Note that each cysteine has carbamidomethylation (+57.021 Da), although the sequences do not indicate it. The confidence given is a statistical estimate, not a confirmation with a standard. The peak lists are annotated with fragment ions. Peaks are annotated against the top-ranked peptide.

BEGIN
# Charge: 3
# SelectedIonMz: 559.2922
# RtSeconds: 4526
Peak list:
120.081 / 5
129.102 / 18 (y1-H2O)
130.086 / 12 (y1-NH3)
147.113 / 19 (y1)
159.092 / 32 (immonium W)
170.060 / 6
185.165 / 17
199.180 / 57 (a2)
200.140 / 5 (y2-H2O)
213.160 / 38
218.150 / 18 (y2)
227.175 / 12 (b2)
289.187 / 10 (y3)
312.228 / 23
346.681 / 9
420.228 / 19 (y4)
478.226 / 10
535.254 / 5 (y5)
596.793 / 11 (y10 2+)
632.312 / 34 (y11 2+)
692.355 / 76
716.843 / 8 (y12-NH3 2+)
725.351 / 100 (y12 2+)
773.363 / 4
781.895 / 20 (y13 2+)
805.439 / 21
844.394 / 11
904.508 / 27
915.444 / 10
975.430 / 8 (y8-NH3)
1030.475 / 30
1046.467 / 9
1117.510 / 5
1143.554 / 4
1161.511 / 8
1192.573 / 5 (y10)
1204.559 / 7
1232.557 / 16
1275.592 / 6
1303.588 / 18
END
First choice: LLWASLRWDDMAAK, 0.99
Elemental formula: C77H118N20O20S | Protein's organism: Homo sapiens | Order not shown by the fragments: S5-D9

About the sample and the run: Source organism: Homo sapiens. Sample conditions: strain: U2OS; treatment: hydroxyurea; time: 24 h; extract: His10-SUMO-2 conjugate purification (denaturing). Proteolysis: trypsin. The technique used to fragment the peptides was HCD.